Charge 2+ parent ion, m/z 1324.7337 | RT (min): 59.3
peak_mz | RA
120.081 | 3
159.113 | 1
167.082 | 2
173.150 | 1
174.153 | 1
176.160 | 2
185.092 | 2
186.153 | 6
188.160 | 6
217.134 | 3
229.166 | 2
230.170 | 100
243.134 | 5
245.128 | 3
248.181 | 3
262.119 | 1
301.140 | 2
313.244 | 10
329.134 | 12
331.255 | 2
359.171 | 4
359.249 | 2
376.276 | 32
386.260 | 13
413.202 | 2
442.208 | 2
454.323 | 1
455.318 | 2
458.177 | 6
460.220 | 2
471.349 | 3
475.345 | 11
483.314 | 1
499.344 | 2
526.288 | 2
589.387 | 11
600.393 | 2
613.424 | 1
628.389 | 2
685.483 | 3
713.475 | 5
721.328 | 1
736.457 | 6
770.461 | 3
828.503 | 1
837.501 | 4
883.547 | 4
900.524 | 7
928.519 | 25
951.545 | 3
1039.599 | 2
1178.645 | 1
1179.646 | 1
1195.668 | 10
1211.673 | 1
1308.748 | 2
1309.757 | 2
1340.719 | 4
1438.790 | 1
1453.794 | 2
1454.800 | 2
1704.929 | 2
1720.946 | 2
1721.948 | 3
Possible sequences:
1. [TMT6plex]-DIEIK[Succinyl]PSVELPFNTFNVK[TMT6plex], 0.90
Calculated monoisotopic mass: 2647.4515 Da
Bonds covered: 10 of 17
Protein: Titin (Ttn, A2ASS6)
Neutral mass: 2647.453 Da
Peak labels: 120.08 imm F; 230.17 cleaved tag; 359.17 int(PFN); 359.25 y1-NH3; 376.28 y1; 413.20 int(K[Succinyl]PS); 460.22 int(PFNT); 475.35 y2; 526.29 int(IK[Succinyl]PS); 589.39 y3; 721.33 int(PFNTFN); 736.46 y4; 837.50 y5; 900.52 a5; 928.52 b5; 951.55 y6; 1178.65 y8-NH3; 1179.65 y8-NH3 iso1; 1195.67 y8; 1211.67 b8; 1308.75 y9; 1309.76 y9 iso1; 1340.72 b9; 1453.79 b10; 1454.80 b10 iso1; 1720.95 y13; 1721.95 y13 iso1

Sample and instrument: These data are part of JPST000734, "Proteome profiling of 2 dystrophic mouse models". Organism of origin: Mus musculus. Sample details: strain: C57BL/6 background; material: tibialis anterior muscle; health: mixed: healthy and Duchenne muscular dystrophy models; time: 80 weeks of age; multiplexed genotypes: wild type, mdx, mdx52 (3 mice each); fraction: IEF fraction 20. The digest was prepared with trypsin. Fragmentation by HCD; spectra measured on Q Exactive.